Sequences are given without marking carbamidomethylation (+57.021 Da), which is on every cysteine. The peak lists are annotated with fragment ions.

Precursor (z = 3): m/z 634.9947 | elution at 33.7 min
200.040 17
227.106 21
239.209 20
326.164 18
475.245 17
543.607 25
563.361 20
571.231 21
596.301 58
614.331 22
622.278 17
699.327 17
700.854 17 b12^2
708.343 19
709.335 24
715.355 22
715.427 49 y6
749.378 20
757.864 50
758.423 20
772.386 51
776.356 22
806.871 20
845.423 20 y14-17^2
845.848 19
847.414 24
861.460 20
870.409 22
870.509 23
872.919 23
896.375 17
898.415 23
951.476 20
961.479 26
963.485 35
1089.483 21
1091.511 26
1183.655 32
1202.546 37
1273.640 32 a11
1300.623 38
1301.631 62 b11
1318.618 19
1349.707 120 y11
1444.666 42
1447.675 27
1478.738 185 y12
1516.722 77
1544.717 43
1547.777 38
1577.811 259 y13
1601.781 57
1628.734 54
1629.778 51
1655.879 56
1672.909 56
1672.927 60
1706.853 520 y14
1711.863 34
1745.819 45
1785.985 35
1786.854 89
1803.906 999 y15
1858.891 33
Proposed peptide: VPEVEFSREDLVNEIK [confident]
PTMs: none | Calculated mass: 1901.9735 Da | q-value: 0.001 | Species: Escherichia coli | Observed mass: 1901.962 Da

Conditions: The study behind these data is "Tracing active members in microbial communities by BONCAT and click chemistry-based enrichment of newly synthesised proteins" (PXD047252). Species in the dataset: Saccharomyces cerevisiae and Escherichia coli str. K-12 substr. W3110. Conditions of this sample: extract: newly synthesised protein eluate (amino acid-blocked streptavidin beads). Digested with trypsin. Acquisition was done on Bruker Daltonics timsTOF series.